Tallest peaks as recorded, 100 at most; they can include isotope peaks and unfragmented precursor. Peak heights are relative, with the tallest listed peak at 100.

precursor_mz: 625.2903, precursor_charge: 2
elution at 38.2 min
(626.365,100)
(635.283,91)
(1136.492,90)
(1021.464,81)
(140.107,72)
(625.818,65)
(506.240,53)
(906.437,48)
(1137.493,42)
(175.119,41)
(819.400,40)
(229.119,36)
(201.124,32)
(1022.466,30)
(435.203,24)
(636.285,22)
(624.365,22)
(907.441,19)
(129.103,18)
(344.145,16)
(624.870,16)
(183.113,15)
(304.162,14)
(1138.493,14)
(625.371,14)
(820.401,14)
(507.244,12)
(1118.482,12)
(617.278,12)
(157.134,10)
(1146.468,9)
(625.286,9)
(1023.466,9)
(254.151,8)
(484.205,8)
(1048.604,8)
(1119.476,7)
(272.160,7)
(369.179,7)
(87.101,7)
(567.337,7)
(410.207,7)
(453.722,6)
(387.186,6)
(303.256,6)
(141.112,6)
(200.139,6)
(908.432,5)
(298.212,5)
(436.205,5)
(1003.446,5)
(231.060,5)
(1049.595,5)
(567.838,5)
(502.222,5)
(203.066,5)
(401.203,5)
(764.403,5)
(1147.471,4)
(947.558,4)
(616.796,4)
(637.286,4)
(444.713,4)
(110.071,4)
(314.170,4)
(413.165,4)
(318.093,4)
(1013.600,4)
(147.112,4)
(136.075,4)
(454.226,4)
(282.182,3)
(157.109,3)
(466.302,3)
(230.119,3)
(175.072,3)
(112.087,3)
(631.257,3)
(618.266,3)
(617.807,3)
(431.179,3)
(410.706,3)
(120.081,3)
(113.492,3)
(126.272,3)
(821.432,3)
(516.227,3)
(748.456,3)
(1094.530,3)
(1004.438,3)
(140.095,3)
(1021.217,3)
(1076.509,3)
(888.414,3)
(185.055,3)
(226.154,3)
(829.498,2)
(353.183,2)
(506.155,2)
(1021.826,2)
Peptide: IDDSK[Propionyl]EAMER
Reliability: 90%
PTMs: propionylation on K5 | Elemental formula: C50H84N14O21S | Error: +0.3 ppm | Cleavages seen: 9 of 9 | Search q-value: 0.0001 | Source protein: Transformer-2 protein homolog alpha (TRA2A, Q13595) | Species: Homo sapiens | Observed mass: 1248.566 Da
Ions assigned: 112.087 is R-NH3 immonium, 157.109 is y1-H2O, 175.072 is internal DS-CO, 175.119 is y1, 185.055 is internal DS-H2O, 201.124 is a2, 203.066 is internal DS, 229.119 is b2, 231.060 is internal DD, 254.151 is internal SK[Propionyl]-H2O, 272.160 is internal SK[Propionyl], 304.162 is y2, 314.170 is internal K[Propionyl]E, 318.093 is internal DDS, 344.145 is b3, 369.179 is internal DSK[Propionyl]-H2O, 387.186 is internal DSK[Propionyl], 401.203 is y6-H2O²⁺, 410.207 is y6²⁺, 410.706 is y6²⁺+i, 413.165 is b4-H2O, 431.179 is b4, 435.203 is y3, 436.205 is y3+i, 444.713 is y7-H2O²⁺, 453.722 is y7²⁺, 454.226 is y7²⁺+i, 506.240 is y4, 507.244 is y4+i, 516.227 is internal DSK[Propionyl]E, 617.278 is y5-H2O, 635.283 is y5, 636.285 is y5+i, 637.286 is y5+2i, 819.400 is y6, 820.401 is y6+i, 906.437 is y7, 907.441 is y7+i, 1003.446 is y8-H2O, 1021.464 is y8, 1022.466 is y8+i, 1023.466 is y8+2i, 1118.482 is y9-H2O, 1119.476 is y9-H2O+i, 1136.492 is y9, 1137.493 is y9+i, 1138.493 is y9+2i

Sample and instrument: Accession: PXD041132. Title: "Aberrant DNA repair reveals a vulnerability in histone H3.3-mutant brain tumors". The sample is from Homo sapiens. Experimental condition: strain: U2OS; material: cells (histone gel bands from total extract). The digesting enzyme was trypsin. Fragmentation: HCD; instrument: Q Exactive HF.